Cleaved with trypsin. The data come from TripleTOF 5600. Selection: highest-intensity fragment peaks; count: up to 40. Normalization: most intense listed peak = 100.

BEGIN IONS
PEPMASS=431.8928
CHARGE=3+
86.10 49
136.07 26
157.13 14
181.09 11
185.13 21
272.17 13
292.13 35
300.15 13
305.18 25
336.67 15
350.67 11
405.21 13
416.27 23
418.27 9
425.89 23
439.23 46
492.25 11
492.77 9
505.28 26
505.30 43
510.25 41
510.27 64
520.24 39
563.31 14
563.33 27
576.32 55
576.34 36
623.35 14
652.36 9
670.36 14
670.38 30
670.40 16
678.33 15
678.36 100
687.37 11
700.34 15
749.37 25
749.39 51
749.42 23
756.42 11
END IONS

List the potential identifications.
YQLDPTASISAK (prob. 0.99)

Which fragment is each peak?
imm. L/I	86.10
imm. Y	136.07
b2	292.13
y3	305.18
b3	405.21
y4	418.27
precursor-H2O³⁺	425.89
y10-H2O²⁺	492.77
y5	505.30
b4	520.24
y6	576.34
b6-H2O	700.34
y8-H2O	756.42

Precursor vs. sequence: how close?
Theory gives m/z 431.8944; the error is then -3.6 ppm.

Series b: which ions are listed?
b2, b3 and b4.

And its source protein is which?
Non-selective voltage-gated ion channel VDAC2 (VDAC2, P45880), residues 236 to 247.